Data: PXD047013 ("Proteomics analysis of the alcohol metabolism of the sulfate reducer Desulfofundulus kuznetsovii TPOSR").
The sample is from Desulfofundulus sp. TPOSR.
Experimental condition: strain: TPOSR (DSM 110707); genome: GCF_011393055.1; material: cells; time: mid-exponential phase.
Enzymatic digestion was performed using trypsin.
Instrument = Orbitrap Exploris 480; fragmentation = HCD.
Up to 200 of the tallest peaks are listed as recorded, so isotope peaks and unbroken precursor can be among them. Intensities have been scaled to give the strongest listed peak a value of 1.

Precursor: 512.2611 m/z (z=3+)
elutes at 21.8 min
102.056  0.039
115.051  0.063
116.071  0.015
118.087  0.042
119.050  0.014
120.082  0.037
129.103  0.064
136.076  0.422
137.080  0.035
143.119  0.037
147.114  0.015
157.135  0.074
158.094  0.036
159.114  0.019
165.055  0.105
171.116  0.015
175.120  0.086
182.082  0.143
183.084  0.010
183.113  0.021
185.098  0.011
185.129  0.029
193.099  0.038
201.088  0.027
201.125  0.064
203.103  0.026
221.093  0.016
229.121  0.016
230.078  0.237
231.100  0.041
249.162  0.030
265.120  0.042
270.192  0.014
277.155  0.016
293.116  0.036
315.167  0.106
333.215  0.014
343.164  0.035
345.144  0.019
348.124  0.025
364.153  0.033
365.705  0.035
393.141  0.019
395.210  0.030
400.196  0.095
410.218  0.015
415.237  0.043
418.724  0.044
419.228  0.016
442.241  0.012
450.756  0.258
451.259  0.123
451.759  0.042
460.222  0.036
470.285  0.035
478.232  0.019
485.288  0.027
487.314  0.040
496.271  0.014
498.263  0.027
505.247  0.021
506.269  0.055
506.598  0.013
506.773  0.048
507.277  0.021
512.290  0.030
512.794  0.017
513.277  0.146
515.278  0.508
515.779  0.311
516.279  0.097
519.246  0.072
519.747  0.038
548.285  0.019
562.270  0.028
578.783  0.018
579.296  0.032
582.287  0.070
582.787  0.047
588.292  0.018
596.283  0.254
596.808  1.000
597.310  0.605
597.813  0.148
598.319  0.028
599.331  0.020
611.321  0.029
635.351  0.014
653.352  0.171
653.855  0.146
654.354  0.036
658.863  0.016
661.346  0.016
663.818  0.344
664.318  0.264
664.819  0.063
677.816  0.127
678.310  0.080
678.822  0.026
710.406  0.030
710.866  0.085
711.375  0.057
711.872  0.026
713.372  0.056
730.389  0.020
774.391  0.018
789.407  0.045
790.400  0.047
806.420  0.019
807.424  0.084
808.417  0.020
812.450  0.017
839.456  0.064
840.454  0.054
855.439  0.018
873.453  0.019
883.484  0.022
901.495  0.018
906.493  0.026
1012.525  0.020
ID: GGDLYEAVNEGVRR
Probability correct: 99%
Modified residues: none
Theoretical neutral mass: 1533.7536 Da
Mass error: +5.1 ppm
Intensity explained: 60%
Cleavages seen: 9 of 13
Protein: Fumarate hydratase subunit alpha (SAMN02745219_00424, A0A1M6BKT2)
Position in protein: 86-99
Measured neutral mass: 1533.761 Da
Peptide ends: one end was not made by the enzyme
Annotation:
mz,ion
102.056,immonium E
115.051,b(2)
136.076,immonium Y
137.080,immonium Y iso1
158.094,y(1)-NH3
175.120,y(1)
201.088,int(EA)
201.125,int(DL-CO)
229.121,int(DL)
230.078,b(3)
249.162,int(LY-CO)
265.120,int(YE-CO)
277.155,int(LY)
293.116,int(YE)
315.167,a(4)
343.164,b(4)
364.153,int(YEA)
365.705,y(6) 2+
415.237,y(7) 2+
442.241,y(8)-NH3 2+
450.756,y(8) 2+
451.259,y(8) 2+ iso1
451.759,y(8) 2+ iso2
470.285,y(4)-NH3
487.314,y(4)
506.269,y(9)-H2O 2+
506.773,y(9)-H2O 2+ iso1
507.277,y(9)-H2O 2+ iso2
515.278,y(9) 2+
515.779,y(9) 2+ iso1
516.279,y(9) 2+ iso2
588.292,y(10)-NH3 2+
596.808,y(10) 2+
597.310,y(10) 2+ iso1
597.813,y(10) 2+ iso2
598.319,y(10) 2+ iso3
599.331,y(5)-NH3
653.352,y(11) 2+
653.855,y(11) 2+ iso1
654.354,y(11) 2+ iso2
710.866,y(12) 2+
713.372,y(6)-NH3
812.450,y(7)-NH3
883.484,y(8)-NH3
1012.525,y(9)-NH3